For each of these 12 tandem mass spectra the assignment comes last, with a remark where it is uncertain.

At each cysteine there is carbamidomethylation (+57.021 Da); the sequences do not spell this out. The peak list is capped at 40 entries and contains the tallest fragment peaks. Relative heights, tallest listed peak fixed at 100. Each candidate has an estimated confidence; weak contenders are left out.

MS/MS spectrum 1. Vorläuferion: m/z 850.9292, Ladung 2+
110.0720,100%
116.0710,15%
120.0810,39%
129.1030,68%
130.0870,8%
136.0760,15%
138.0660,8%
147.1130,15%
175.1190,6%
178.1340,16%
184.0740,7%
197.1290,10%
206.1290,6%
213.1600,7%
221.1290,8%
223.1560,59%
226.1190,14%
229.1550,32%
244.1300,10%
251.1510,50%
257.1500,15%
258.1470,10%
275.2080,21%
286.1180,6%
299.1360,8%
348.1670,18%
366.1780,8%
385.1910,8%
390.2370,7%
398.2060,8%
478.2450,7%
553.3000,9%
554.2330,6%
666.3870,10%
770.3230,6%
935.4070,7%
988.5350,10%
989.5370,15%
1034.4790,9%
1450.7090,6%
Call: HLDGMFSFVLYDKK selected as M+1
How sure: 0.99
Elemental formula: C80H118N18O21S
Monoisotopic mass: 1698.8440 Da
Taxon: Neurospora crassa
Residues the ladder does not order: H1-L2, G4-F8
Fragment annotation: 147.1130: y(1), 275.2080: y(2), 390.2370: y(3), 553.3000: y(4), 666.3870: y(5), 251.1510: b(2), 366.1780: b(3), 935.4070: b(8), 1034.4790: b(9), 129.1030: y(1)-H2O, 130.0870: y(1)-NH3, 348.1670: b(3)-H2O, 223.1560: a(2), 213.1600: int VL, 244.1300: int DK, 110.0720: imm H, 120.0810: imm F, 136.0760: imm Y

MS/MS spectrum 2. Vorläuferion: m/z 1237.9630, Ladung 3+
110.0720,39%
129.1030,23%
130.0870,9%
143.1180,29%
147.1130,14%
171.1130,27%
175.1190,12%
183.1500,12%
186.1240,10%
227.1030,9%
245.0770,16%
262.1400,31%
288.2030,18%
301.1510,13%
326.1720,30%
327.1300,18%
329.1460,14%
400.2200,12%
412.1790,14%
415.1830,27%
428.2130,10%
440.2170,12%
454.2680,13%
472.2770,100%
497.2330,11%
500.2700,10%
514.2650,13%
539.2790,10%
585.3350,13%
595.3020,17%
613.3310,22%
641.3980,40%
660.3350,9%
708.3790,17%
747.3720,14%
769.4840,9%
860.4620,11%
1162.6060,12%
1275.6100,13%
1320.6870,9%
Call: GKDVNVPFHNVLPMVHPN[+0.9840]DLVIGGWDISGMPLDK
How sure: 0.45
Other candidates: GKDVNVPFHNVLPMVHPNDLVIGGWDISGMPLDK selected as M+1 - 0.25; GKDVNVPFHN[+0.9840]VLPMVHPNDLVIGGWDISGMPLDK - 0.10
Fragment annotation for the first candidate: 147.1130: y(1), 262.1400: y(2), 472.2770: y(4), 660.3350: y(6), 747.3720: y(7), 860.4620: y(8), 1275.6100: y(12), 186.1240: b(2), 301.1510: b(3), 400.2200: b(4), 514.2650: b(5), 613.3310: b(6), 1162.6060: b(21)++, 129.1030: y(1)-H2O, 130.0870: y(1)-NH3, 454.2680: y(4)-H2O, 497.2330: b(5)-NH3, 585.3350: a(6), 143.1180: int IG-CO, 171.1130: int IG, 326.1720: int PLD, 329.1460: int DVN, 428.2130: int DVNV, 595.3020: int PFHNV, 708.3790: int PFHNVL, 110.0720: imm H

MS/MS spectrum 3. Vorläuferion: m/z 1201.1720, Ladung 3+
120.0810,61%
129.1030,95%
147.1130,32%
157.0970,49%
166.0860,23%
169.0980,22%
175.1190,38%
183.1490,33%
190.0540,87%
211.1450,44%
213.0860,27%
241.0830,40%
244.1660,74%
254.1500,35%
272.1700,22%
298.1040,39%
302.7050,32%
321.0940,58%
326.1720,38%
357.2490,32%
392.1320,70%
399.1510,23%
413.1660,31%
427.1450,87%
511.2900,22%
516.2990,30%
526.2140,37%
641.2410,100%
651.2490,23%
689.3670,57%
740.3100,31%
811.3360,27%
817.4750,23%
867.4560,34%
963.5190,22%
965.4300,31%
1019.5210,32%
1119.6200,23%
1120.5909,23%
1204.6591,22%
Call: GVVPLDGKS[+79.9663]EEDSGEDDGEDDENISDKPATCIK selected as M+1
How sure: 0.30
Other candidates: GVVPLDGKSEEDS[+79.9663]GEDDGEDDENISDKPATCIK selected as M+1 - 0.20
Fragment annotation for the first candidate: 147.1130: y(1), 689.3670: y(6), 1019.5210: y(9), 157.0970: b(2), 129.1030: a(2)

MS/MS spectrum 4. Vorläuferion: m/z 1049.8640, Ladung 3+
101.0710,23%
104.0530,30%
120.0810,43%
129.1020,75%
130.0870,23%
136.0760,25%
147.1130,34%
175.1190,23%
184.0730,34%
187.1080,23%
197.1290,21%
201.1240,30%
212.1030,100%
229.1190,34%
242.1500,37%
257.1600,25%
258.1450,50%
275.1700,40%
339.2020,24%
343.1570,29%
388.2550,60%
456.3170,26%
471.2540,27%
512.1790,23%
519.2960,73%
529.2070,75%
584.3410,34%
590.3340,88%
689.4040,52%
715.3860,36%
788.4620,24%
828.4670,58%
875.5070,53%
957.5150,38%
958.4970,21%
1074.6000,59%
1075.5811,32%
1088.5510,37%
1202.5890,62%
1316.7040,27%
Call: KINDIMLEMNPNMADVEIAQSVVAMLQK selected as M+2
How sure: 0.85
Other candidates: KINDIMLEMNPN[+0.9840]MADVEIAQSVVAMLQK selected as M+1 - 0.10
Elemental formula: C134H229N35O43S4
Monoisotopic mass: 3144.5691 Da
Taxon: Neurospora crassa
Residues the ladder does not order: K1-D4, P11-I18, A19-Q20
Fragment annotation for the first candidate: 147.1130: y(1), 275.1700: y(2), 388.2550: y(3), 519.2960: y(4), 590.3340: y(5), 689.4040: y(6), 788.4620: y(7), 875.5070: y(8), 1074.6000: y(10), 471.2540: b(4), 584.3410: b(5), 715.3860: b(6), 828.4670: b(7), 957.5150: b(8), 1088.5510: b(9), 1202.5890: b(10), 129.1020: y(1)-H2O, 130.0870: y(1)-NH3, 257.1600: y(2)-H2O, 258.1450: y(2)-NH3, 339.2020: b(3)-NH3, 187.1080: int SV, 201.1240: int DI-CO, 212.1030: int NP, 229.1190: int DI, 242.1500: int LQ, 529.2070: int PNMAD, 101.0710: imm Q, 104.0530: imm M

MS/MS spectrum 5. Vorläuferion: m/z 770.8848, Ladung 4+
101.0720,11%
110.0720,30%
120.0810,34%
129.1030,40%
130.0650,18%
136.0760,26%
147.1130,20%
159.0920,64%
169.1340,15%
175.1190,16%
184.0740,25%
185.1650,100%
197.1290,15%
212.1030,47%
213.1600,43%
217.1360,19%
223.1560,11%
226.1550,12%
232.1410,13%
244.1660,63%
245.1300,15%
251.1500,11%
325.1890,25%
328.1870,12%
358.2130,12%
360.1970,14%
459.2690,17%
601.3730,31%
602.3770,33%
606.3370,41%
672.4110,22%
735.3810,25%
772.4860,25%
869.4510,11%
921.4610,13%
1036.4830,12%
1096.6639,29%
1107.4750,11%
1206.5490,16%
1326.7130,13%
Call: VAQDHYTEYVKPVLAASGLDWEFVQGR selected as M+2
How sure: 0.90
Elemental formula: C141H208N36O42
Monoisotopic mass: 3077.5247 Da
Taxon: Neurospora crassa
Residues the ladder does not order: V1-Y9, K11-L19
Fragment annotation: 175.1190: y(1), 232.1410: y(2), 360.1970: y(3), 459.2690: y(4), 606.3370: y(5), 735.3810: y(6), 921.4610: y(7), 1036.4830: y(8), 1107.4750: b(9), 1206.5490: b(10), 101.0720: imm Q, 110.0720: imm H, 120.0810: imm F, 136.0760: imm Y, 159.0920: imm W

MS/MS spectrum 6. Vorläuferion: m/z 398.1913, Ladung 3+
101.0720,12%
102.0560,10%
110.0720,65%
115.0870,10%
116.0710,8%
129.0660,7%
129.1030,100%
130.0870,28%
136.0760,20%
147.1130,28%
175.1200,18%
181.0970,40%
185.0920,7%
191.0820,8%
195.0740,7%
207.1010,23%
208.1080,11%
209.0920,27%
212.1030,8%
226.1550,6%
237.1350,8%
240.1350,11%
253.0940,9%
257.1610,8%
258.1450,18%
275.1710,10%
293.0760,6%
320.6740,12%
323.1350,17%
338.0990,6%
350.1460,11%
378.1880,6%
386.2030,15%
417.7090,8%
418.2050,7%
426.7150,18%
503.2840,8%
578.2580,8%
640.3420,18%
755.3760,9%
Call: EPNPDHVEQK
How sure: 0.99
Elemental formula: C50H77N15O19
Monoisotopic mass: 1191.5520 Da
Precursor mass error: +0.0 ppm
Taxon: Neurospora crassa
Residues the ladder does not order: E1-N3, V7-E8
Fragment annotation: 147.1130: y(1), 275.1710: y(2), 503.2840: y(4), 640.3420: y(5), 320.6740: y(5)++, 755.3760: y(6), 378.1880: y(6)++, 426.7150: y(7)++, 129.1030: y(1)-H2O, 130.0870: y(1)-NH3, 257.1610: y(2)-H2O, 258.1450: y(2)-NH3, 386.2030: y(3)-H2O, 417.7090: y(7)-H2O++, 418.2050: y(7)-NH3++, 209.0920: b(2)-H2O, 323.1350: b(3)-H2O, 102.0560: a(1), 212.1030: int PN, 237.1350: int HV, 253.0940: int DH, 350.1460: int PDH, 578.2580: int PDHVE, 101.0720: imm Q, 110.0720: imm H

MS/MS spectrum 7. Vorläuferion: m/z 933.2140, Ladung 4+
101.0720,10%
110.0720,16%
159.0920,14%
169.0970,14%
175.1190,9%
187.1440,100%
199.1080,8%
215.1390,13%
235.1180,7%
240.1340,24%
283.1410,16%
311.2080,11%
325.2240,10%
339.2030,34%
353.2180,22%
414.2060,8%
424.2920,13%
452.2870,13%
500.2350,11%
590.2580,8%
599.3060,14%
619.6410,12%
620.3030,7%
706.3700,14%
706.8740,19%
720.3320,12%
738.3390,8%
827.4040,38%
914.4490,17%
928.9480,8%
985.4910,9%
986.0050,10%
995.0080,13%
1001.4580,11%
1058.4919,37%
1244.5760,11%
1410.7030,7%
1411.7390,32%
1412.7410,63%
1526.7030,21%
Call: TIPTSVDHTPKPHPASPTHSLPANWGSSPSFSAYR selected as M+2
How sure: 0.90
Elemental formula: C167H247N47O51
Monoisotopic mass: 3726.8179 Da
Taxon: Neurospora crassa
Residues the ladder does not order: T1-I2, P3-H13, P14-L21, P22-N24, G26-S28, P29-Y34
Fragment annotation: 175.1190: y(1), 827.4040: y(7), 414.2060: y(7)++, 1058.4919: y(10), 1244.5760: y(11), 1526.7030: y(14), 215.1390: b(2), 1411.7390: b(13), 706.3700: b(13)++, 187.1440: a(2), 169.0970: int PA, 199.1080: int PT, 235.1180: int PH, 283.1410: int PAN, 500.2350: int PTSVD, 110.0720: imm H, 159.0920: imm W, 706.8740: b(13)++ 13C, 1412.7410: b(13) 13C

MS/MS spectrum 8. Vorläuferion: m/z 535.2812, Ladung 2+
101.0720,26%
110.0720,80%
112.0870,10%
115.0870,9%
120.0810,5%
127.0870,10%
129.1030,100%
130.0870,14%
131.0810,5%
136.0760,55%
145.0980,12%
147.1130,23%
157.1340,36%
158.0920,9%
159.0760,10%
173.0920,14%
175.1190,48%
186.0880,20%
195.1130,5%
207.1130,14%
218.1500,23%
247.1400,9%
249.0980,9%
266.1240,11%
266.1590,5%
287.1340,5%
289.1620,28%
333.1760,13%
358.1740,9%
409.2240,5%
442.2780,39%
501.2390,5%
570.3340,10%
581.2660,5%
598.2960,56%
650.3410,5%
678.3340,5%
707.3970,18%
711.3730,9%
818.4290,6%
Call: ATGQLPPDNR selected as M+1
How sure: 0.99
Elemental formula: C44H73N15O16
Monoisotopic mass: 1067.5360 Da
Taxon: Neurospora crassa
Residues the ladder does not order: A1-T2, G3-Q4, P7-D8
Fragment annotation: 175.1190: y(1), 289.1620: y(2), 501.2390: y(4), 598.2960: y(5), 711.3730: y(6), 173.0920: b(2), 358.1740: b(4), 158.0920: y(1)-NH3, 581.2660: y(5)-NH3, 145.0980: a(2), 287.1340: int TGQ, 101.0720: imm Q, 112.0870: imm R-NH3

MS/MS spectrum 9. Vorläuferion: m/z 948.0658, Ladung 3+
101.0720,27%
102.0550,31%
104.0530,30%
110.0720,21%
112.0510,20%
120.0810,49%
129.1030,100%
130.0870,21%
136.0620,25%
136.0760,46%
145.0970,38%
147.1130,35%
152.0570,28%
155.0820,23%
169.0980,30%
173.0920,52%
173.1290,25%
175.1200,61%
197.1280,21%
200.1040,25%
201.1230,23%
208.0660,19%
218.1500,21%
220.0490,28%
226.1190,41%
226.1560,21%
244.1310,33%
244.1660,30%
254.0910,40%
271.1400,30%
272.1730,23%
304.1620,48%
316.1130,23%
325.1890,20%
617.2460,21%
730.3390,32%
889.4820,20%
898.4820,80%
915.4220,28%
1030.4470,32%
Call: no peptide assigned

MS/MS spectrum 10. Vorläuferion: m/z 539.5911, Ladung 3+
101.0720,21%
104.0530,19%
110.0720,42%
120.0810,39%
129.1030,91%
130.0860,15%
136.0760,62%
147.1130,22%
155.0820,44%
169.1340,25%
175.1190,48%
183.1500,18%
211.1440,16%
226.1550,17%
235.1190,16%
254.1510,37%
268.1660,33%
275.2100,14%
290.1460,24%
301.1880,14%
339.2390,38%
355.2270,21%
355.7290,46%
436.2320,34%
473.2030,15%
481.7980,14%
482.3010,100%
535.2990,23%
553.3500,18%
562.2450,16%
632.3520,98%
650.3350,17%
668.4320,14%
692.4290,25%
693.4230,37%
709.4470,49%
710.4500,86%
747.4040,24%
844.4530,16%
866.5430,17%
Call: SSKGDSYQMPVGGFR selected as M+1
How sure: 0.90
Elemental formula: C69H106N20O23S
Monoisotopic mass: 1614.7460 Da
Taxon: Neurospora crassa
Residues the ladder does not order: S1-S6, Y7-M9, G12-F14
Fragment annotation: 175.1190: y(1), 436.2320: y(4), 535.2990: y(5), 632.3520: y(6), 562.2450: b(6), 254.1510: int PVG, 101.0720: imm Q, 104.0530: imm M, 120.0810: imm F, 136.0760: imm Y

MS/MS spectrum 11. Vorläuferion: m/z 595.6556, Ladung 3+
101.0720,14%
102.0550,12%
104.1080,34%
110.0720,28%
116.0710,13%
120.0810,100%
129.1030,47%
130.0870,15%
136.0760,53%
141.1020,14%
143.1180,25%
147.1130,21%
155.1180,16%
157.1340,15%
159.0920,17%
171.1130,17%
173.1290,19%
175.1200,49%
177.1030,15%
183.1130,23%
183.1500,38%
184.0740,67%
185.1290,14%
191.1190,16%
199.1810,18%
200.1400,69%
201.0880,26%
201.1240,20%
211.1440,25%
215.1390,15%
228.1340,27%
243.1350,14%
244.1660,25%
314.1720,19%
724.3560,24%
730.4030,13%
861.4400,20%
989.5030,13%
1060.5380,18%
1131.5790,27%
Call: NLAELIAAQME[+14.0157]FHKR
How sure: 0.75
Other candidates: NLAELIAAQMEFHK[+14.0157]R - 0.10
Taxon: Neurospora crassa
Fragment annotation for the first candidate: 175.1200: y(1), 730.4030: y(5), 861.4400: y(6), 989.5030: y(7), 1060.5380: y(8), 1131.5790: y(9), 228.1340: b(2), 200.1400: a(2), 314.1720: int LAE, 101.0720: imm Q, 102.0550: imm E, 110.0720: imm H, 120.0810: imm F

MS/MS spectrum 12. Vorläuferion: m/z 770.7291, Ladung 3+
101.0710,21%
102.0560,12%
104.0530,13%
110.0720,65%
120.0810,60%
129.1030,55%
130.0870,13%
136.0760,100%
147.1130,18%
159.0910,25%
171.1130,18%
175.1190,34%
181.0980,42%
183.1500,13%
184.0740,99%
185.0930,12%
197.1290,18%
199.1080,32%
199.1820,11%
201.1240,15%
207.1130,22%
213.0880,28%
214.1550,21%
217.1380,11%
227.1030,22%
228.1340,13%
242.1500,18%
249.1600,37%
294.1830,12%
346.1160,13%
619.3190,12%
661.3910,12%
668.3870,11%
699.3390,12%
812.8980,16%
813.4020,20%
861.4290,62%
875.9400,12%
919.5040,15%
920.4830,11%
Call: YIPTIPPEFLDKFEAATSGGR selected as M+1
How sure: 0.60
Fragment annotation: 175.1190: y(1), 619.3190: y(7), 812.8980: y(15)++, 861.4290: y(16)++, 249.1600: a(2), 699.3390: int PPEFLD, 102.0560: imm E, 120.0810: imm F, 136.0760: imm Y, 813.4020: y(15)++ 13C

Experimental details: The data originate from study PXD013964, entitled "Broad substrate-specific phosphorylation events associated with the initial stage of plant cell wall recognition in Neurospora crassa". Species of origin: Neurospora crassa. The proteins were cleaved with trypsin. Spectra were acquired on Q Exactive.